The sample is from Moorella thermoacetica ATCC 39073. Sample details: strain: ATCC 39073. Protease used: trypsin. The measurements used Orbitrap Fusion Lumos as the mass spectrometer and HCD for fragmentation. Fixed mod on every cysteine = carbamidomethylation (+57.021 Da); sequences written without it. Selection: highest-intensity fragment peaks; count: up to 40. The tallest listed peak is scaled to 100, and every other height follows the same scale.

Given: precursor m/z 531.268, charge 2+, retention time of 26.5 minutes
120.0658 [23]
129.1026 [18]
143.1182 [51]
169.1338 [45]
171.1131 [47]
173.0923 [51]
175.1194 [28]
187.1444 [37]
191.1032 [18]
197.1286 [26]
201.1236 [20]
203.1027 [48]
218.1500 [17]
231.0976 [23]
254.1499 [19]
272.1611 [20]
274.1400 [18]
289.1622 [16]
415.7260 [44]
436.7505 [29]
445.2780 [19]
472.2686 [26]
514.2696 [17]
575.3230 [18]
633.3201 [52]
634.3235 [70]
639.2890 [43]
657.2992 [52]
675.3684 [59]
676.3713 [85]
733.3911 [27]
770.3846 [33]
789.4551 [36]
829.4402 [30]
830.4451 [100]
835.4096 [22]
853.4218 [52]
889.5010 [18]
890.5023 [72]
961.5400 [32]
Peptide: EVYHGAITAT (very likely, 90%)
Calculated monoisotopic mass: 1060.5189 Da | Intensity explained: 21% | Bonds covered: 4 of 9 | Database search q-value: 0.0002 | Precursor neutral mass: 1060.521 Da | Cleavage: one end was not made by the enzyme | Order not fixed by the main ion series: E1-A6
Fragment assignments: 120.0658 (y1), 191.1032 (y2), 657.2992 (b6), 770.3846 (b7), 173.0923 (y2-H2O), 274.1400 (y3-H2O), 639.2890 (b6-H2O), 853.4218 (b8-H2O), 201.1236 (a2)